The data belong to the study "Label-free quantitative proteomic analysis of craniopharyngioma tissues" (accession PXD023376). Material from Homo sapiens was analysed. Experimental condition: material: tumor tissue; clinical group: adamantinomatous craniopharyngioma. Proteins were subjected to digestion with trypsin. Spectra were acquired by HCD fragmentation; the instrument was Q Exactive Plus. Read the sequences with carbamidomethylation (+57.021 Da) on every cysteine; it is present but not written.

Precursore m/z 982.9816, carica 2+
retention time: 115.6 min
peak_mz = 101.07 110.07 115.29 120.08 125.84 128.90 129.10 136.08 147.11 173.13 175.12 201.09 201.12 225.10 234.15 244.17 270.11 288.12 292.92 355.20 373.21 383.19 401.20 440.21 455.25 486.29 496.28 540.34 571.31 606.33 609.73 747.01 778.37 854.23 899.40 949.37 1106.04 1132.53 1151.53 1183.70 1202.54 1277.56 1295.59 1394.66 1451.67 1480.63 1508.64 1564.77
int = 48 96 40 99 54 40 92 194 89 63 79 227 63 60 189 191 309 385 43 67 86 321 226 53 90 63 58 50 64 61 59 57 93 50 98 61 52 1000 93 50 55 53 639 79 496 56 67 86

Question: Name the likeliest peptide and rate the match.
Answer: AESLIGVYPEQGDCVISK (secure, 99%)

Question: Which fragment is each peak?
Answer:
ion	m/z
y10	1132.53
y11	1295.59
y13	1451.67
b3	288.12
b4-H2O	383.19
b3-H2O	270.11
b2	201.09
b4	401.20
Y immonium	136.08
y2	234.15
y7	778.37
y1-H2O	129.10
y1	147.11
y14	1564.77
a4	373.21
y12	1394.66
b6	571.31
internal-SL-CO	173.13
internal-SL	201.12
y5	606.33
b5-H2O	496.28
y11-H2O	1277.56
Q immonium	101.07

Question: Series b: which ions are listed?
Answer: b2, b3, b4 and b6.

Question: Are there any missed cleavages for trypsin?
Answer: Missed sites: 0.

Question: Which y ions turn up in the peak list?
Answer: y1, y2, y5, y7, y10, y11, y12, y13 and y14.